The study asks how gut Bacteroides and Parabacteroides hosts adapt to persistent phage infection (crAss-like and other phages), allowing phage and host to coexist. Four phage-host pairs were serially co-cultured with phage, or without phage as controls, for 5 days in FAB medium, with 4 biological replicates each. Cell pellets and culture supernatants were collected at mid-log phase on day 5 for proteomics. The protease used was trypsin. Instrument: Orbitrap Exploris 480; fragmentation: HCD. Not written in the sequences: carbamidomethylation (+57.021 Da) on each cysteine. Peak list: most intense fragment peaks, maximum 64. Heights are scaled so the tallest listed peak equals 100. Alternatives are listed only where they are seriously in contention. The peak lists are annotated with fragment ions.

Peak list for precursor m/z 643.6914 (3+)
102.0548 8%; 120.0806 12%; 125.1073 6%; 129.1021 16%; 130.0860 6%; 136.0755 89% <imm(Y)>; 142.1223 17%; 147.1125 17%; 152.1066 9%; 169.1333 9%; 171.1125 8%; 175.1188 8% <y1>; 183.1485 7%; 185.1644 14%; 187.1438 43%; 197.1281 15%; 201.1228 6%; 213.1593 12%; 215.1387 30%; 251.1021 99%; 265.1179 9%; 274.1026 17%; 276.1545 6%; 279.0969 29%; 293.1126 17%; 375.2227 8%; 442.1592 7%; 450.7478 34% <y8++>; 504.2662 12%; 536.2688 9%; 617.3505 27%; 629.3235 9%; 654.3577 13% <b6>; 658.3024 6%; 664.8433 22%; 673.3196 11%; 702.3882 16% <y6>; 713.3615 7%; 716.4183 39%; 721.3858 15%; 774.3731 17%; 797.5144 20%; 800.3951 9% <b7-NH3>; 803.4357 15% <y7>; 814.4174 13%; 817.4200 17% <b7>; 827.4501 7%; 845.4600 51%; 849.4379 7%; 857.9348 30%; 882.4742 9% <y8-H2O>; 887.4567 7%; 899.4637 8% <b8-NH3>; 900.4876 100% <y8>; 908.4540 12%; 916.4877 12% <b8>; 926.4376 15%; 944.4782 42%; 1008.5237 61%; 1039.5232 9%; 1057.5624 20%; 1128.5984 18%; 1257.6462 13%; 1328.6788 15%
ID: VNQLQAYVIPTSQNVVR [90%]
Elemental formula: C85H141N25O26
Error: +2.3 ppm
Explained intensity: 26%
Observed mass: 1928.052 Da
Order taken from the database: V1-A6, S12-V16
Looks chimeric with: LTSGEIAEALGLTHSNTSK (3+, m/z 643.66): y1 147.1125, b2 215.1387, y5 536.2688, y7 774.3731, y8 887.4567, y9 944.4782, y10 1057.5624, y11 1128.5984, y12 1257.6462, y13 1328.6788